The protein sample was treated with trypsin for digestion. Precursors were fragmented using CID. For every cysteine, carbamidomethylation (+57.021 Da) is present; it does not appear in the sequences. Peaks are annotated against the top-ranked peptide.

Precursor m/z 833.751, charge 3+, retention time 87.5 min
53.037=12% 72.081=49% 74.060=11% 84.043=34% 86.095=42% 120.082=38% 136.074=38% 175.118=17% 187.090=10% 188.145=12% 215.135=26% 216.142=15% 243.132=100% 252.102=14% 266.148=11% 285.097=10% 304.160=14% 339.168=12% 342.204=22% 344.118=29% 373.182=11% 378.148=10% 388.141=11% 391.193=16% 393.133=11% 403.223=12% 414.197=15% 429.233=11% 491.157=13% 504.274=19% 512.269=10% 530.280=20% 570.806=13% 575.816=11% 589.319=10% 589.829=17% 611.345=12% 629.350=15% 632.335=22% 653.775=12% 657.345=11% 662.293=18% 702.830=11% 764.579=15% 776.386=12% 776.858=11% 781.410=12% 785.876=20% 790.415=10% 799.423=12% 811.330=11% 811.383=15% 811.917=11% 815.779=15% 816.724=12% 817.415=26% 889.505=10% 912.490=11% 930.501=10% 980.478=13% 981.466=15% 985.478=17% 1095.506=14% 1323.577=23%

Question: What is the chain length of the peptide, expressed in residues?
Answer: The peptide is 22 residues long.

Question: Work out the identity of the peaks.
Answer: 72.081 V immonium | 74.060 T immonium | 84.043 E-H2O immonium | 86.095 L/I immonium | 120.082 F immonium | 136.074 Y immonium | 175.118 y1 | 215.135 a2 | 243.132 b2 | 304.160 y2 | 342.204 b3 | 344.118 int NND | 373.182 y3-H2O | 391.193 y3 | 429.233 b4 | 504.274 y4 | 512.269 b5-H2O | 530.280 b5 | 611.345 b6-H2O | 629.350 b6 | 632.335 y5 | 653.775 y11-NH3^2 | 662.293 y11^2 | 702.830 y12-H2O^2 | 776.858 y13-NH3^2 | 799.423 b8-H2O | 817.415 b8 | 912.490 b9-H2O | 930.501 b9 | 980.478 y8 | 985.478 y17^2 | 1095.506 y9 | 1323.577 y11

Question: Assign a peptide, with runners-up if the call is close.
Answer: LEVSTVSTLFVNNDYGQQLSER
Confidence in the match: confident

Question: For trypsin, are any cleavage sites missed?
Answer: No.

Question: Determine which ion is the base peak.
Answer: m/z 243.132, ion b2, the first 2 residues (LE), charge 1+.

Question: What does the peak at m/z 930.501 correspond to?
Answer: The peak at m/z 930.501 belongs to b9, i.e. the first 9 residues (LEVSTVSTL), charge 1+.

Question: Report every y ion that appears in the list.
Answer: y1, y2, y3, y4, y5, y8, y9, y11 and y17.